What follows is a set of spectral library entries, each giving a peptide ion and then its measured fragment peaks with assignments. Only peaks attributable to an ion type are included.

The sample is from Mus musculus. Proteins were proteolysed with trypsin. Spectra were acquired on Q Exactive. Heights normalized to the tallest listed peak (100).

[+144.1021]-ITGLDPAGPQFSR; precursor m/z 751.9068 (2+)
120.081	6	F immonium
145.108	23	whole tag
158.092	2	y1-NH3
175.119	12	y1
226.118	4	internal PQ
230.198	6	a1
258.193	9	b1
262.151	2	y2
283.140	2	internal GPQ
359.241	3	b2
416.263	10	b3
501.352	4	a4
529.345	4	b4
598.298	2	internal PAGPQF
617.303	3	y5-NH3
644.374	15	b5
674.326	4	y6-NH3
691.352	5	y6
762.391	2	y7
841.431	5	y8-H2O
842.417	6	y8-NH3
859.442	100	y8
974.466	4	y9
1144.573	5	y11
1245.620	9	y12
Certainty: 0.99

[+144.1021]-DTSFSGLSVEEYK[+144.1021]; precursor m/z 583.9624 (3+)
120.081	27	F immonium
136.076	52	Y immonium
145.108	27	whole tag
201.123	17	internal LS
260.136	17	b1
291.215	100	y1
430.207	15	b3-H2O
448.215	24	b3
454.278	87	y2
565.312	27	y3-H2O
567.289	14	a4
577.272	15	b4-H2O
595.286	16	b4
664.305	21	b5-H2O
682.316	23	b5
694.354	25	y4-H2O
712.364	59	y4
721.328	39	b6-H2O
739.339	67	b6
811.435	24	y5
852.423	18	b7
921.441	44	b8-H2O
Certainty: 0.99

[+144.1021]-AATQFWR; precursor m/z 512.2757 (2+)
120.081	25	F immonium
145.109	30	whole tag
158.092	23	y1-NH3
159.092	59	W immonium
175.119	90	y1
188.151	23	a1
216.145	27	b1
230.114	13	internal TQ
287.183	10	b2
344.171	34	y2-NH3
361.197	13	y2
370.220	17	b3-H2O
388.230	14	b3
491.237	20	y3-NH3
498.279	23	b4-H2O
508.268	15	y3
516.290	59	b4
635.365	13	a5
636.323	19	y4
663.358	27	b5
737.373	32	y5
808.410	100	y6
Certainty: 0.99

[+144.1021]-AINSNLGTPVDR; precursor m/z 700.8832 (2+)
145.108	78	whole tag
158.092	18	y1-NH3
175.119	100	y1
188.150	13	a1
216.146	52	b1
329.230	20	b2
469.240	23	y4-NH3
486.267	14	y4
644.340	31	b5
958.496	28	y9
1072.538	38	y10
1185.616	24	y11
Certainty: 0.99

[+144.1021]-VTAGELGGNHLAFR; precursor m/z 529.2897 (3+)
110.071	68	H immonium
145.108	35	whole tag
158.093	19	y1-NH3
175.119	95	y1
322.187	48	y2
393.225	77	y3
416.263	28	b3
436.231	20	y8^2+
473.285	49	b4
506.309	90	y4
574.333	20	a5
602.328	100	b5
643.368	31	y5
814.433	18	y7
854.428	20	y8-NH3
871.456	72	y8
984.539	18	y9
Certainty: 0.99